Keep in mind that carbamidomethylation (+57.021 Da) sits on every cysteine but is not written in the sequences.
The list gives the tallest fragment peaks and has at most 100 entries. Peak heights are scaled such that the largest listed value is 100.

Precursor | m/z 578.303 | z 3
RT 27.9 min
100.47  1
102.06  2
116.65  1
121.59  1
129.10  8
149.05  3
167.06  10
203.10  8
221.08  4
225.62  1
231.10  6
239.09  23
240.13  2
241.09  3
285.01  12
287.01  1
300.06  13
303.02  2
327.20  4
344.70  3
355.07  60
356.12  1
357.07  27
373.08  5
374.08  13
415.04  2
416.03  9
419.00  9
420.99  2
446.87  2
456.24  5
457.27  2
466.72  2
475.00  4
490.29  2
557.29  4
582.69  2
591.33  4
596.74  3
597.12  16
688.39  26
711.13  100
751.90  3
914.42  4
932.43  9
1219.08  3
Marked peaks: 490.29 = y4; 591.33 = y5; 688.39 = y6; 344.70 = y6++; 751.90 = y13++; 231.10 = b2; 932.43 = b8; 466.72 = b8++; 914.42 = b8-H2O; 203.10 = a2; 102.06 = imm. E
Possible peptides:
1) TETQEKNTLPTKETI, probability 0.90
Mods: none
Intensity explained: 16%
Bond coverage: 5 of 14
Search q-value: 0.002
Protein match: Thymosin beta-10 (TMSB10, P63313)
Residues: 21-35
Taxon: Homo sapiens
Precursor neutral mass: 1731.887 Da

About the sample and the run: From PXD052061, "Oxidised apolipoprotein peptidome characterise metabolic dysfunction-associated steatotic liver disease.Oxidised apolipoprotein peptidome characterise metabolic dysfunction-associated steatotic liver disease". Organism of origin: Homo sapiens. Conditions of this sample: material: serum. Digestion enzyme: none used. Spectra from Q Exactive.